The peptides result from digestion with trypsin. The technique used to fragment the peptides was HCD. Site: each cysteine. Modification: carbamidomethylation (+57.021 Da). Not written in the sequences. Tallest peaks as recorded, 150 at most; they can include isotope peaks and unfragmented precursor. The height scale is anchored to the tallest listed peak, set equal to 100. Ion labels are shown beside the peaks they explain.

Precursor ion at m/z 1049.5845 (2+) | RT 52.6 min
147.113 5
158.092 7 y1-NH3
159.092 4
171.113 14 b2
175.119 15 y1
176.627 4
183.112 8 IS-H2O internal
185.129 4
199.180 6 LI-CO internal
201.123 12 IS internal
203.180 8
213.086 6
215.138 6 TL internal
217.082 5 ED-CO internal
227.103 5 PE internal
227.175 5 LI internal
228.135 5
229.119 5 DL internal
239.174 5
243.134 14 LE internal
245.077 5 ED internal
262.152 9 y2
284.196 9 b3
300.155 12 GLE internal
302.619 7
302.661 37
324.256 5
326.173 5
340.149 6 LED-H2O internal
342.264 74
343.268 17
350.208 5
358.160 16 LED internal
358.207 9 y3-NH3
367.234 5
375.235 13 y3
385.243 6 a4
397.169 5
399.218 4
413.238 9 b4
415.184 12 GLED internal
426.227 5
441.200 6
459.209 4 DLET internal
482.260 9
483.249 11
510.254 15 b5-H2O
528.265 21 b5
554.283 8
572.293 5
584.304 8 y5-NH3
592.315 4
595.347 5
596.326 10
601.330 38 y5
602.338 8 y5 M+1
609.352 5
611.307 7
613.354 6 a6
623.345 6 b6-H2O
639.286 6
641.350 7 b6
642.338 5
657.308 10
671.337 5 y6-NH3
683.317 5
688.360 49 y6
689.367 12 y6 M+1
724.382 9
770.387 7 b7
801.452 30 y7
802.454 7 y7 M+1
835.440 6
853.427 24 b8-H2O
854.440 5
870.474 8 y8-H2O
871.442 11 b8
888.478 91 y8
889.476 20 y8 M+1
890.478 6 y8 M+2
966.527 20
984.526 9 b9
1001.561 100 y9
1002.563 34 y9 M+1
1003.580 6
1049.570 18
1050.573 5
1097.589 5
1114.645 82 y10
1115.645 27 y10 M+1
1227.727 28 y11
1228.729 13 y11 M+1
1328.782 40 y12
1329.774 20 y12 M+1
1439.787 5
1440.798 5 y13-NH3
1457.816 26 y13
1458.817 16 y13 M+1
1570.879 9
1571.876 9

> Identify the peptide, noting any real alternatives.
1) LGLEDLETLIISLSPELSR | 99%